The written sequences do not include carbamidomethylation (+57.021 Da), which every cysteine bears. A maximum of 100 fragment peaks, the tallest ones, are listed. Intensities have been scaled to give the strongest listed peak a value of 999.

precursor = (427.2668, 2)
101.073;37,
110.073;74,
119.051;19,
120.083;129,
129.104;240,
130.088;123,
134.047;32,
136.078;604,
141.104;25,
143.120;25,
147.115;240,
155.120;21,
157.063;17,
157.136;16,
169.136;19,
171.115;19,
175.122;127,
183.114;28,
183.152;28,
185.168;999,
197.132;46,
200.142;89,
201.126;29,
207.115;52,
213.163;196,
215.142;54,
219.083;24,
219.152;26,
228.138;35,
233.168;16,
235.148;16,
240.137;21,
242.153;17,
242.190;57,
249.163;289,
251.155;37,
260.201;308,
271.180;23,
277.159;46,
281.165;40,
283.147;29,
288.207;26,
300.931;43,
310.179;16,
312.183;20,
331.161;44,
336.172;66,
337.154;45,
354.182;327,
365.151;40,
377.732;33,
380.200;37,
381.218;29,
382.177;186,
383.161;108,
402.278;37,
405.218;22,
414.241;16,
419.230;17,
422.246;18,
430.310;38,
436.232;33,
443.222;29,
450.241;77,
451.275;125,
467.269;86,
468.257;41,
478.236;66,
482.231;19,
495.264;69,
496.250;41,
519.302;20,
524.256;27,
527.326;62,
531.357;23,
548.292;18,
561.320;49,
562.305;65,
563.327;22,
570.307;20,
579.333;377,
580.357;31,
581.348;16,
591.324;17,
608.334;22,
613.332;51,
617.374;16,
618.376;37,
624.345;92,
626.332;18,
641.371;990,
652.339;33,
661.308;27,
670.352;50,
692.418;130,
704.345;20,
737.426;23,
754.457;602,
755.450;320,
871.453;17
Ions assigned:
mz,ion
185.168,a2
641.371,y6
754.457,y7
260.201,y2
147.115,y1
129.104,y1-H2O
213.163,b2
382.177,internal LND(-18.01)G
130.088,y1-NH3
624.345,y6-NH3
200.142,internal LN-CO
527.326,y5
242.190,y2-H2O
430.310,y4
228.138,internal LN
377.732,y7++
381.218,internal D(-18.01)GIL
143.120,internal GI-CO
737.426,y7-NH3
312.183,y6-H2O++
171.115,internal GI
310.179,b3-NH3
Proposed peptide: VLND(-18.01)GILK - 90%
Mods: dehydration on D4
Theoretical neutral mass: 852.5069 Da
Mass error: +14.2 ppm
Intensity explained: 48%
Bond coverage: 6 of 7
Protein: Pyruvate kinase (pyk, A0A1D2LXA8)
Protein's organism: Brochothrix thermosphacta
Observed mass: 852.519 Da
Order not fixed by the main ion series: G5-I6

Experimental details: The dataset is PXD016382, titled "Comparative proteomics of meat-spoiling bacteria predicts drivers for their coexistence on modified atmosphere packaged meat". The sample: material: bacterial cells; medium: meat simulation medium; time: exponential growth phase. The proteins underwent trypsin digestion. Acquired on Q Exactive HF-X with HCD.